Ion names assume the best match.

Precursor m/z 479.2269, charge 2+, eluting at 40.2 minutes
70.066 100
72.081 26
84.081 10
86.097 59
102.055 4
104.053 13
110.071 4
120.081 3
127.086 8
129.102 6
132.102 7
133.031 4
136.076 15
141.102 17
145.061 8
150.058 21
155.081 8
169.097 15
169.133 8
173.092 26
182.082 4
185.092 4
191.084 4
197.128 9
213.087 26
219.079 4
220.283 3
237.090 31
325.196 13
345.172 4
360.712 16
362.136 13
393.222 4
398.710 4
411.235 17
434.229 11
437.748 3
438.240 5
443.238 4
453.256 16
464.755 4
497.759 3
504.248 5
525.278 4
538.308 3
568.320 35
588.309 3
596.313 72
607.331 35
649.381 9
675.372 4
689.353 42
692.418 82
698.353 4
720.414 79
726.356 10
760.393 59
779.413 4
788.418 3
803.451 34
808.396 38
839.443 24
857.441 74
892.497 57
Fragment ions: {"150.058": "y1 +M", "362.136": "y3 +PD", "185.092": "b2 +SP", "525.278": "b5 +RPS", "596.313": "b6 +A", "808.396": "b8 +PD", "568.320": "a6", "70.066": "imm. P", "104.053": "imm. M"}
Match: SPRPSAPDM, probability 99%
Modifications: none | Cleavages seen: 4 of 8 | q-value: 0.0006 | Taxon: Homo sapiens
Probable co-eluting peptide: APRQPGLM[Oxidation]A, charge 2, m/z 478.75; its peaks: b2 169.097, y2 237.090, b3 325.196, b4 453.256, y5 504.248, b6 607.331, b7 720.414

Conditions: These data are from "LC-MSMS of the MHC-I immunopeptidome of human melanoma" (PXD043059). Biological source: Homo sapiens. Experimental condition: extract: MHC class I immunoprecipitated peptides. The peptides were measured without protease digestion. Acquired on orbitrap.